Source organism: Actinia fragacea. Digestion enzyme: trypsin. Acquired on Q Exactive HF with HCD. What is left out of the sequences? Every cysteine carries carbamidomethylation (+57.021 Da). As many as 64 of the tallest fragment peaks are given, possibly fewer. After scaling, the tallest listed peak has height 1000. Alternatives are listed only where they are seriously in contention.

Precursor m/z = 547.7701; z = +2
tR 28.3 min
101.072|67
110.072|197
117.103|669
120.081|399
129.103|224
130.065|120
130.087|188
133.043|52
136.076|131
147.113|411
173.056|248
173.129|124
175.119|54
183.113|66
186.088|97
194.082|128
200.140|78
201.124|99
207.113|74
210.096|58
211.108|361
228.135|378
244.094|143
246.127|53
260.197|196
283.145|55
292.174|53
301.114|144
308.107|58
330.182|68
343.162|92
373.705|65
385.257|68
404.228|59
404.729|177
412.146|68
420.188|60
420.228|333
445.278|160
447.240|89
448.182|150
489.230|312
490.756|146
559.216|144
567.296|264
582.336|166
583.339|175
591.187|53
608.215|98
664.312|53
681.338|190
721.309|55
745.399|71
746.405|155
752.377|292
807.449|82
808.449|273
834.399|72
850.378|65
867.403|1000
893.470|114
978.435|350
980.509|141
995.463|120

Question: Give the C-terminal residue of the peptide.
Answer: Lysine [K].

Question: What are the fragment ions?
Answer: 147.113 = y1, 260.197 = y2, 420.228 = y3, 567.296 = y4, 681.338 = y5, 752.377 = y6, 867.403 = y7, 995.463 = y8, 228.135 = b2, 343.162 = b3, 129.103 = y1-H2O, 130.087 = y1-NH3, 664.312 = y5-NH3, 850.378 = y7-NH3, 978.435 = y8-NH3, 489.230 = y8-H2O^2, 211.108 = b2-NH3, 200.140 = a2, 186.088 = int(AN), 244.094 = int(QD), 301.114 = int(DAN), 308.107 = int(FC), 448.182 = int(DANF), 101.072 = immonium Q, 120.081 = immonium F, 133.043 = immonium C(cam)

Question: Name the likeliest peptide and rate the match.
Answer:
1. VQDANFCIK (99%)

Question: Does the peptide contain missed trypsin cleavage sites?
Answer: No.